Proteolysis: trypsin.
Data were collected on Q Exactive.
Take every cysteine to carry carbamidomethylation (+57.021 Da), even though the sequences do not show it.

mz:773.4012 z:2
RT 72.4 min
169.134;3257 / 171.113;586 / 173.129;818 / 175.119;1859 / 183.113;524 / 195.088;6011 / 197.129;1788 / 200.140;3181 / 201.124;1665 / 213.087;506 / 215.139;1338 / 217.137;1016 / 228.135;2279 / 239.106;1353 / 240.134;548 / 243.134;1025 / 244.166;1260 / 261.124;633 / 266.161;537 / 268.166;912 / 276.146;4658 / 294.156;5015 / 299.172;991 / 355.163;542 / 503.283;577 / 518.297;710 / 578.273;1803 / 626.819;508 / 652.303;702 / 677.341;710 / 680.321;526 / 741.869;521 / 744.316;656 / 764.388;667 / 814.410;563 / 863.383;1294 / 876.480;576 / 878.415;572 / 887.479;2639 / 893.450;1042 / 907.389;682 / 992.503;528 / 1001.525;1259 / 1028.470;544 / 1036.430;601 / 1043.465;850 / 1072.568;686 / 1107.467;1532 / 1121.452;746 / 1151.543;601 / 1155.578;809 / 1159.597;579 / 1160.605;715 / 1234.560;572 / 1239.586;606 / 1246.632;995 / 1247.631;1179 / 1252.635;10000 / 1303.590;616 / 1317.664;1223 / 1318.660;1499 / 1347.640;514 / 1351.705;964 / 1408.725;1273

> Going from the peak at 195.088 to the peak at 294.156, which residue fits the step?
With a residue mass of 99.068, valine (V) matches the gap of 99.068.

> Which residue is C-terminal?
Arginine, symbol R.

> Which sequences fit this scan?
{"HGVPYVQENVFTR": 0.99}

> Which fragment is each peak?
175.119 = y_1 +R; 893.450 = y_7; 1155.578 = y_9 +YV; 1252.635 = y_10 +P; 626.819 = y_10++; 1351.705 = y_11 +V; 1408.725 = y_12 +G; 195.088 = b_2 +HG; 294.156 = b_3 +V; 276.146 = b_3-H2O; 677.341 = b_12-H2O++; 266.161 = a_3; 764.388 = precursor-H2O++; 169.134 = internal VP-CO; 197.129 = internal VP; 200.140 = internal VQ-CO; 228.135 = internal VQ; 261.124 = internal PY

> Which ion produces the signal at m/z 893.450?
Ion: y_7. m/z: 893.450. Corresponds to the last 7 residues (QENVFTR), charge 1+.

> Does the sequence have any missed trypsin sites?
Count: 0.